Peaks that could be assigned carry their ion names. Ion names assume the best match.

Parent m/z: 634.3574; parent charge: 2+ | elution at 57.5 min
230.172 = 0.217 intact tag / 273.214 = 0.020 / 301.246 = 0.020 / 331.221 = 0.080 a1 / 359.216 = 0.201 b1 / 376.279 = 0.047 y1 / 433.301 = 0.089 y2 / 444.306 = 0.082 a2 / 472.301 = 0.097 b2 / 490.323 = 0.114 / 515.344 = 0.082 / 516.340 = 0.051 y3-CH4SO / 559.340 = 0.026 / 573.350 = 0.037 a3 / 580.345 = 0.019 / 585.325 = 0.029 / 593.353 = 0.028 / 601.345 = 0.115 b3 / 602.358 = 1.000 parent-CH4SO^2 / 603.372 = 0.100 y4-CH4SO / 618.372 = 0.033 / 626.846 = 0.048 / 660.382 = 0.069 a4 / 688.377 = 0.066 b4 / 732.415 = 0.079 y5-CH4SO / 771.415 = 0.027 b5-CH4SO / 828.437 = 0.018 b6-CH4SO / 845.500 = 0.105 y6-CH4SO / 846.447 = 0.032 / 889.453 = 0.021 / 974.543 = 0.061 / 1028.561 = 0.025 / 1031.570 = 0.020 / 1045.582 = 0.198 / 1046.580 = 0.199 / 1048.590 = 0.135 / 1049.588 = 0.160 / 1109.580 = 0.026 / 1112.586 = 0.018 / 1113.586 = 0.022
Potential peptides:
  [TMT6plex]-EIESM[Oxidation]GK[TMT6plex] (99%)
Modified residues: a TMT 6/10/11-plex tag on the N-terminus, oxidation on M5 and a TMT 6/10/11-plex tag on K7
Elemental formula: C48[13C]8H96N10[15N]2O18S
Calculated monoisotopic mass: 1266.6895 Da
Precursor mass error: +8.4 ppm
Intensity explained: 65%
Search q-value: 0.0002
From protein: Phosphoglycerate kinase (pgk, B8FXW2)
Order not shown by the fragments: none

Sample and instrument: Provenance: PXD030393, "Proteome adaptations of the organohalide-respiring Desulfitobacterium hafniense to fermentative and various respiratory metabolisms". Organism: Desulfitobacterium hafniense DCB-2. Recorded for this sample: strain: DCB-2; material: cells; extract: OFF-Gel peptide fraction; fraction: 01. Cleaved with trypsin. MS/MS on Orbitrap Fusion Lumos, fragmentation by HCD.